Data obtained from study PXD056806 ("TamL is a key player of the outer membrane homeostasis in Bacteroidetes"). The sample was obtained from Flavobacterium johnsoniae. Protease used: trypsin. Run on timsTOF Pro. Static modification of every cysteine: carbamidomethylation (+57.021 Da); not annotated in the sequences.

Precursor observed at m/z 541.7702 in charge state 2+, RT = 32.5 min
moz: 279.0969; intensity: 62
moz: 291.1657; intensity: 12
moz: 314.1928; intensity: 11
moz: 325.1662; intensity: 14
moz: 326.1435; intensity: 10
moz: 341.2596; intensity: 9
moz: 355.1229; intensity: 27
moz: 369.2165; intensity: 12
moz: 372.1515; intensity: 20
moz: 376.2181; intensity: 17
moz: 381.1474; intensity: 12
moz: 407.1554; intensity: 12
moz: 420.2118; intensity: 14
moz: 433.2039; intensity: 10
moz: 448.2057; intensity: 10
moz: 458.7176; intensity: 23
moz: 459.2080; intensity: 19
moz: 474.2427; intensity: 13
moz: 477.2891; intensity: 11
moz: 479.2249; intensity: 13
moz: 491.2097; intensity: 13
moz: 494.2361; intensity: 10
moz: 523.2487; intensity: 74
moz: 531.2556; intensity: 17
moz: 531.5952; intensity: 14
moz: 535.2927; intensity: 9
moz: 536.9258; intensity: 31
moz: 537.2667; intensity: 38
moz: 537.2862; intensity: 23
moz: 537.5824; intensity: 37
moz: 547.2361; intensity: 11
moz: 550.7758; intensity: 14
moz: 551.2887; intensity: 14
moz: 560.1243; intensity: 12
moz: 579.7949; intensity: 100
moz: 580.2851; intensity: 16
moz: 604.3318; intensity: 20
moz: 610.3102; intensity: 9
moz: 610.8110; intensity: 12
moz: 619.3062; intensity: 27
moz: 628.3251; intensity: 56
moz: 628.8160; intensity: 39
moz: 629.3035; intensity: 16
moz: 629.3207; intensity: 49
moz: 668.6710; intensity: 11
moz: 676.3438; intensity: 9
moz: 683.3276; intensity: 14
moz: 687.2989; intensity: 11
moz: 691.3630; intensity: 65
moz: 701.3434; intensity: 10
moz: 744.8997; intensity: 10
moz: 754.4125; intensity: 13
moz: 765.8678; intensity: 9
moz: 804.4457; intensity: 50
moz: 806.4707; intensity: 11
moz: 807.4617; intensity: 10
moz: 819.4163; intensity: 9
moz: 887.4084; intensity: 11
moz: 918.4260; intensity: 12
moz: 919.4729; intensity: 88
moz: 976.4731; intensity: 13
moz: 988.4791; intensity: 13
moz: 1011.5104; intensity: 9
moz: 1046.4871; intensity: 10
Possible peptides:
#1 YDISEVTQK - 99%
Modifications: none | Molecular formula: C47H75N11O18 | Calculated mass: 1081.5292 Da | Precursor error: -3.1 ppm | Share of listed intensity explained: 23% | Bond coverage: 5 of 8 | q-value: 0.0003 | Protein match: TIGR02453 family protein (SAMN05444388_103198, A0A1M5KSQ1) | Precursor neutral mass: 1081.526 Da | Order not shown by the fragments: E5-V6, T7-K9
Identified fragments: 279.0969 (b_2+), 376.2181 (y_3+), 604.3318 (y_5+), 691.3630 (y_6+), 804.4457 (y_7+), 918.4260 (b_8-H2O+), 919.4729 (y_8+)